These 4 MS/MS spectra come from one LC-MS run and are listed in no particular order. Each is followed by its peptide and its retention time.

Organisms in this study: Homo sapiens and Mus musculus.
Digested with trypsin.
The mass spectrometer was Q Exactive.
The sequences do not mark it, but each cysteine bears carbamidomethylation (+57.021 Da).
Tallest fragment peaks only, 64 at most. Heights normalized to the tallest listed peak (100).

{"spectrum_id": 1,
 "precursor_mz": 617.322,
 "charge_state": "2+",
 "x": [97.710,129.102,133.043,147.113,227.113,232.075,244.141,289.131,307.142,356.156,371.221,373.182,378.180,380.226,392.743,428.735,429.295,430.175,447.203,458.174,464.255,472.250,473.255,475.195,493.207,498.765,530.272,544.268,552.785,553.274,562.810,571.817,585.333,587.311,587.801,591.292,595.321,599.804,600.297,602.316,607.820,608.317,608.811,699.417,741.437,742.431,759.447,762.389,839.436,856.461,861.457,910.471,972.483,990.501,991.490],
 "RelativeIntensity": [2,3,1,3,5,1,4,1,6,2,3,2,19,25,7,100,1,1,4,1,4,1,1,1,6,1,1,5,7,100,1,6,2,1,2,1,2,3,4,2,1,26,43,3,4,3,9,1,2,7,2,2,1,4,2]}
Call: SREVIRN(deam)ACK - very strong, 99%
Peak assignments:
y1-H2O 129.102
C(cam) immonium 133.043
y1 147.113
b2-NH3 227.113
int(AC) 232.075
b2 244.141
y2-H2O 289.131
y2 307.142
b3-NH3 356.156
b6²⁺ 371.221
b3 373.182
y3 378.180
b7²⁺ 428.735
b8²⁺ 464.255
b4 472.250
y4-H2O 475.195
y4 493.207
b9²⁺ 544.268
b5 585.333
p-H2O²⁺ 608.317
p-NH3²⁺ 608.811
b6 741.437
y6 762.389
b7-NH3 839.436
b7 856.461
y7 861.457
b8-NH3 910.471
y8-H2O 972.483
y8 990.501
Elution time: 27.1 minutes

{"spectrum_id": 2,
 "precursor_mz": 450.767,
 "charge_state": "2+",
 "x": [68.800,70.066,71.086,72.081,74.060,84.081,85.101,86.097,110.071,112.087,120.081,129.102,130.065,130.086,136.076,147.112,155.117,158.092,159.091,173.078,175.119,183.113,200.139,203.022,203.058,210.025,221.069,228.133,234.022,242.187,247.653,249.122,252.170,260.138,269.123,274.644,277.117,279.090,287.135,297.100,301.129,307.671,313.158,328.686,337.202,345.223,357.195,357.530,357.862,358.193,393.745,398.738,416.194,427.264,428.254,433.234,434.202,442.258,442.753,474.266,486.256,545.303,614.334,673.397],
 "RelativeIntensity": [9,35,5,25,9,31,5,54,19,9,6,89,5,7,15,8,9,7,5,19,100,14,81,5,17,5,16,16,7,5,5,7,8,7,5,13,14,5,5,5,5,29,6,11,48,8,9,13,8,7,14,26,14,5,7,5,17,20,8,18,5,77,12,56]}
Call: NLKAEVAR - very strong, 99%
Peak assignments:
V immonium 72.081
K-NH3 immonium 84.081
L/I immonium 86.097
R-NH3 immonium 112.087
y1-NH3 158.092
y1 175.119
a2 200.139
b2 228.133
int(LK) 242.187
y6-NH3²⁺ 328.686
y6²⁺ 337.202
y3 345.223
y7²⁺ 393.745
b4 427.264
y4 474.266
y5 545.303
y6 673.397
Elution time: 35.2 minutes

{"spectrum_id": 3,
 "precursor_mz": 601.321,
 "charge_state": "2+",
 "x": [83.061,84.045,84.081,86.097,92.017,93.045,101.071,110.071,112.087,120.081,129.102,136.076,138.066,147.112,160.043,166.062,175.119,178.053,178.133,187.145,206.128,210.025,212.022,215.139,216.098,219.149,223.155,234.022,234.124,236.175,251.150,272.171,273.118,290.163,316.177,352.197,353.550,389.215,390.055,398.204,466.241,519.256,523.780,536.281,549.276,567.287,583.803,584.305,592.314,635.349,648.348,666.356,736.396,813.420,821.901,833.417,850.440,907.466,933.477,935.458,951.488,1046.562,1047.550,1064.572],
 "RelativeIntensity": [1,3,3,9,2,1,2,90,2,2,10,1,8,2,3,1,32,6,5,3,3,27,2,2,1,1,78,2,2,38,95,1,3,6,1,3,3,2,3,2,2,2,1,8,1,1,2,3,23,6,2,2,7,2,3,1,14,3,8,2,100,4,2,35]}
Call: HLTNTVFVDR - very strong, 99%
Peak assignments:
L/I immonium 86.097
H immonium 110.071
R-NH3 immonium 112.087
F immonium 120.081
y1 175.119
int(LT-CO) 187.145
int(LT) 215.139
int(TN) 216.098
a2 223.155
b2 251.150
y2-NH3 273.118
b3 352.197
y3 389.215
b4 466.241
y4-NH3 519.256
y9-H2O²⁺ 523.780
y4 536.281
b5-H2O 549.276
b5 567.287
p-H2O²⁺ 592.314
y5 635.349
b6-H2O 648.348
b6 666.356
y6 736.396
b7 813.420
y7-NH3 833.417
y7 850.440
y8-H2O 933.477
y8 951.488
y9-H2O 1046.562
y9-NH3 1047.550
y9 1064.572
Elution time: 72.1 minutes

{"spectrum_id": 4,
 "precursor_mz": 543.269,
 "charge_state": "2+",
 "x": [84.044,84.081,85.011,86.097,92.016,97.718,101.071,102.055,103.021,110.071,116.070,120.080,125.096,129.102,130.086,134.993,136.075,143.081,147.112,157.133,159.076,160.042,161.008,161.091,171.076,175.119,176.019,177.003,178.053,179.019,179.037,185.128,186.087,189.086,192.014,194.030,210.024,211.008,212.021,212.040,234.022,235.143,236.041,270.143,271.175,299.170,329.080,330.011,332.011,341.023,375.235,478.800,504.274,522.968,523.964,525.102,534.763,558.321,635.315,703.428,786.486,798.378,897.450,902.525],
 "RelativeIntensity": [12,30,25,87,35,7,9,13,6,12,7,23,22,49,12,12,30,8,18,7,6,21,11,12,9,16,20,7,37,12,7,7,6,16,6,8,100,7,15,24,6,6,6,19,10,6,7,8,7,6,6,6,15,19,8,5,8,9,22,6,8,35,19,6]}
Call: STVYMELSR - very strong, 99%
Peak assignments:
E-H2O immonium 84.044
L/I immonium 86.097
E immonium 102.055
Y immonium 136.075
a2 161.091
b2-H2O 171.076
y1 175.119
b2 189.086
b3-H2O 270.143
y3 375.235
y4 504.274
y5 635.315
y6 798.378
y7 897.450
Elution time: 83.3 minutes